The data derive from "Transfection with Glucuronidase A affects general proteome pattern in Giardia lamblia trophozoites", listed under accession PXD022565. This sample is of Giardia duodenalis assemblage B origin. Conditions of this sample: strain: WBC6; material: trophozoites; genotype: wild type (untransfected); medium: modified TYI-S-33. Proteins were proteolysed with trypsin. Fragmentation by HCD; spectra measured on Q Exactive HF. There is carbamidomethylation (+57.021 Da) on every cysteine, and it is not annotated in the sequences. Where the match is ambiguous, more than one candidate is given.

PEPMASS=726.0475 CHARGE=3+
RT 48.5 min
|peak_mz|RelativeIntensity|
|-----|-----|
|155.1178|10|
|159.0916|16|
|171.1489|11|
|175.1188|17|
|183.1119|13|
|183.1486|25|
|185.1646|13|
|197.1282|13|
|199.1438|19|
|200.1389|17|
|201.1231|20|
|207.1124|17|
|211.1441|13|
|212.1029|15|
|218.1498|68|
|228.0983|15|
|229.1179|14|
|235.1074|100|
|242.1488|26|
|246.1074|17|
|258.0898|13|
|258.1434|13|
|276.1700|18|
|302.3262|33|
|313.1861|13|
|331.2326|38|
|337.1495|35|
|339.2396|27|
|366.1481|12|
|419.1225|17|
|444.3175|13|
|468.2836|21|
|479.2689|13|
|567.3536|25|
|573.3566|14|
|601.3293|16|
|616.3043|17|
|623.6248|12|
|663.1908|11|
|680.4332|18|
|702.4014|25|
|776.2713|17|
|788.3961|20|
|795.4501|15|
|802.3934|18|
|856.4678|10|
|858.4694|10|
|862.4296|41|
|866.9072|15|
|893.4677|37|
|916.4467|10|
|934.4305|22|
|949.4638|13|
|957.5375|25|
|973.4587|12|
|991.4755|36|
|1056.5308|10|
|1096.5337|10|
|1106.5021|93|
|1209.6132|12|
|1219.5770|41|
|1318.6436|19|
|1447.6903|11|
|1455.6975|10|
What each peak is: 218.1498: y2 +AK, 331.2326: y3 +I, 444.3175: y4 +I, 573.3566: y5 +E, 702.4014: y6 +E, 862.4296: y7 +C, 991.4755: y8 +E, 1106.5021: y9 +D, 1219.5770: y10 +I, 1318.6436: y11 +V, 1447.6903: y12 +E, 788.3961: y13++ +K, 893.4677: y15++ +PI, 601.3293: b5, 858.4694: b7 +KE, 957.5375: b8 +V, 479.2689: b8++, 802.3934: b13++, 866.9072: b14++ +E, 200.1389: y2-H2O, 201.1231: y2-NH3, 973.4587: y8-H2O, 235.1074: a2, 183.1486: internal PI-CO, 211.1441: internal PI, 229.1179: internal EV, 258.1434: internal KE, 276.1700: internal FK, 339.2396: internal KPI, 419.1225: internal ECE, 468.2836: internal PIKE, 680.4332: internal PIKEVI
Proposed peptides:
1. DFKPIKEVIDECEEIIAK, 99%
Formula: C97H158N22O32S | Theoretical neutral mass: 2175.1133 Da | Precursor error: +3.4 ppm | Bond coverage: 13 of 17 | Protein: ornithine carbamoyltransferase (QR46_4600, A0A132NMX2) | Residues: 215-232 | Order not shown by the fragments: D1-K3, P4-I5, A17-K18